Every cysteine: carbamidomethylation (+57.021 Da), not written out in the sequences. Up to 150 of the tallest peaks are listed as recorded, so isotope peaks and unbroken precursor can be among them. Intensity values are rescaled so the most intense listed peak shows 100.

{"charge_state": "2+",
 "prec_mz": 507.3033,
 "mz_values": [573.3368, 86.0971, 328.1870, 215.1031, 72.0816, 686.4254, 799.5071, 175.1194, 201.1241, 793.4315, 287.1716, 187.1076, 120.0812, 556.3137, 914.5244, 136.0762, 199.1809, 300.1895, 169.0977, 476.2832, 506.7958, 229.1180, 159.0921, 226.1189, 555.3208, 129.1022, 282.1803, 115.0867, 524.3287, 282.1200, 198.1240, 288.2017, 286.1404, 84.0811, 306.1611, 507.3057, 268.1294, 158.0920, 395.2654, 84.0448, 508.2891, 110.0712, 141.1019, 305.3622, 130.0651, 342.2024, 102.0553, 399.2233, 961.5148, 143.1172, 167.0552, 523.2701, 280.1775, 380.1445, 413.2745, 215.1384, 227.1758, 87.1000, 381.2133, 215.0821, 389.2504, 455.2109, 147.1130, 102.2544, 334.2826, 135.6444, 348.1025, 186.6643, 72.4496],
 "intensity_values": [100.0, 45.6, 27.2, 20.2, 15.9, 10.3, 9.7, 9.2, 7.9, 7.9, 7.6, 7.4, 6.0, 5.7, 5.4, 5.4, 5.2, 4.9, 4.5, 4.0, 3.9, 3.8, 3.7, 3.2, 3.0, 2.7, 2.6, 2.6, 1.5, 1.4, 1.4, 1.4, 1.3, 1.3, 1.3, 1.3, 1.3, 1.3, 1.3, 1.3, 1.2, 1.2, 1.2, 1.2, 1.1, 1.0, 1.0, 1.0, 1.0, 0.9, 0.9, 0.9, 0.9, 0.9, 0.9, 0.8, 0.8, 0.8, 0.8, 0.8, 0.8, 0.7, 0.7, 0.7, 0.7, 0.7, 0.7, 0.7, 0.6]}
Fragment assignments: 175.12 -> y1, 288.20 -> y2, 389.25 -> y3, 476.28 -> y4, 573.34 -> y5, 287.17 -> y5 2+, 686.43 -> y6, 799.51 -> y7, 914.52 -> y8, 215.10 -> b2, 328.19 -> b3, 158.09 -> y1-NH3, 555.32 -> y5-H2O, 556.31 -> y5-NH3, 187.11 -> a2, 300.19 -> a3, 507.31 -> precursor 2+, 199.18 -> LL-CO internal, 201.12 -> DL-CO internal, 215.14 -> TL internal, 227.18 -> LL internal, 229.12 -> DL internal, 268.13 -> PST-H2O internal, 286.14 -> PST internal, 342.20 -> DLL internal, 399.22 -> LPST internal, 72.08 -> V immonium, 86.10 -> L/I immonium, 87.10 -> L/I immonium isotope
Proposed peptide: VDLLPSTLR (confidence 99%)
Elemental formula: C45H80N12O14; Error: +0.3 ppm; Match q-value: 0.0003; Residues the ladder does not order: none

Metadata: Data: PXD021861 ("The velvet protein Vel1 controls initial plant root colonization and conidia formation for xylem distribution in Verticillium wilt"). Sample origin: Verticillium dahliae JR2. Sample details: strain: JR2; material: mycelium; medium: potato dextrose medium; time: 72 h growth; extract: GFP-Trap affinity pull-down. Enzymatic digestion was performed using trypsin. The experiment used Q Exactive HF as its mass spectrometer. These are deconvoluted peaks, so an ion of higher charge, the precursor included, can appear at its 1+ m/z.